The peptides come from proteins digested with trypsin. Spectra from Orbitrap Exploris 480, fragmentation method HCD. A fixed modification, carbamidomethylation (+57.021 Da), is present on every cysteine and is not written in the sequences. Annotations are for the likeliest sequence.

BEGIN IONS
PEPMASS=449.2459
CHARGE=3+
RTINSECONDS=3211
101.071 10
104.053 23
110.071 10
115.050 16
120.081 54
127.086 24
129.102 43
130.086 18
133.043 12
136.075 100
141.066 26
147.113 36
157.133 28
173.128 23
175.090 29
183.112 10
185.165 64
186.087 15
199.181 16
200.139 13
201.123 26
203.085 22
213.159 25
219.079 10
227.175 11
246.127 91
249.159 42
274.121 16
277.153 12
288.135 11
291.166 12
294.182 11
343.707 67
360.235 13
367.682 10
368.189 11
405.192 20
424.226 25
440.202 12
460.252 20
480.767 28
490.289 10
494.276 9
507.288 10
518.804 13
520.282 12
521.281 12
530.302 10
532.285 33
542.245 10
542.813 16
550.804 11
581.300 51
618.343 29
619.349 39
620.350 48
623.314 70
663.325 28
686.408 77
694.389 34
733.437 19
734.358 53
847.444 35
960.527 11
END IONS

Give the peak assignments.
- y1 +K, 147.113
- y3 +GR, 360.235
- y5 +GD, 532.285
- y6 +M, 663.325
- y7 +A, 734.358
- y7^2, 367.682
- y8 +L, 847.444
- y8^2, 424.226
- y9 +I, 960.527
- y9^2, 480.767
- y10^2 +V, 530.302
- b2 +GG, 115.050
- b3 +A, 186.087
- y1-H2O, 129.102
- y1-NH3, 130.086
- b5-H2O, 368.189
- imm. M, 104.053

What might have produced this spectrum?
GGATVILAMGDGRK
Est. probability: 0.99

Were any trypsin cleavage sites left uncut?
1 skipped, after R13.

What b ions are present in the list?
b2 and b3.